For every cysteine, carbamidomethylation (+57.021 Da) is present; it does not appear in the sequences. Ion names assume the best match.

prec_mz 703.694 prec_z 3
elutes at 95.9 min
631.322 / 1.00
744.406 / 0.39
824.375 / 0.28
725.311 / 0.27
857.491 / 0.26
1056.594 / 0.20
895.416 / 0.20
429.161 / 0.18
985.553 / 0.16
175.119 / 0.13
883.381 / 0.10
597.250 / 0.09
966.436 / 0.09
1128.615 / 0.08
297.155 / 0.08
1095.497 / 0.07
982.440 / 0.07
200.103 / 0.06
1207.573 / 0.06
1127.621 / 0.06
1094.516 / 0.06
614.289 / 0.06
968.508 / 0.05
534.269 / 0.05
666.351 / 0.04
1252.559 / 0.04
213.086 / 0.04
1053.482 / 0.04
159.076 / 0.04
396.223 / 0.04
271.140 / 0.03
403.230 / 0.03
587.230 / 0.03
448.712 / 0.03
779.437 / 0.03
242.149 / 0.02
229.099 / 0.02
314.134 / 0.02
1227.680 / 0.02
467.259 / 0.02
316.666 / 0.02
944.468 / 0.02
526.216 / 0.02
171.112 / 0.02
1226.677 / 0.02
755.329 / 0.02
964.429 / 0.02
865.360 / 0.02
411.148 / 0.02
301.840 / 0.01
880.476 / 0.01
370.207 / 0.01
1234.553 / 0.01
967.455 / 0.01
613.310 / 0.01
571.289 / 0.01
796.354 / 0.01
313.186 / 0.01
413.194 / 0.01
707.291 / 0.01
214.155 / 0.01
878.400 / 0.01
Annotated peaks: 175.119 is y1+, 403.230 is y3+, 534.269 is y4+, 631.322 is y5+, 744.406 is y6+, 857.491 is y7+, 985.553 is y8+, 1056.594 is y9+, 1127.621 is y10+, 159.076 is b2+, 587.230 is b6+, 755.329 is b8+, 883.381 is b9+, 982.440 is b10+, 1053.482 is b11+, 613.310 is y5-H2O+, 614.289 is y5-NH3+, 865.360 is b9-H2O+, 964.429 is b10-H2O+, 171.112 is int VA, 200.103 is int AQ, 213.086 is int PD, 214.155 is int QI-CO, 229.099 is int PM, 242.149 is int QI, 271.140 is int AAQ, 297.155 is int PAQ, 313.186 is int AQI, 314.134 is int PDT, 370.207 is int AQVA, 396.223 is int PAQV, 429.161 is int PDTD, 467.259 is int PAQVA, 526.216 is int PDTDP, 597.250 is int PDTDPA
Leading candidate: SAPDTDPAQVAAQIIPMLDR [confident]
Mods: none | Monoisotopic mass: 2108.0572 Da | Matched intensity: 69% | Bond coverage: 13 of 19 | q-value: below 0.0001 | Source protein: ATP-dependent (S)-NAD(P)H-hydrate dehydratase (SMACR_05960, A0A8S8ZX70) | Species: Sordaria macrospora

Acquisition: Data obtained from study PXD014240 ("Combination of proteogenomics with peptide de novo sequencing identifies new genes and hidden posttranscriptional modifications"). The sample was prepared from Sordaria macrospora. Protein cleavage by trypsin.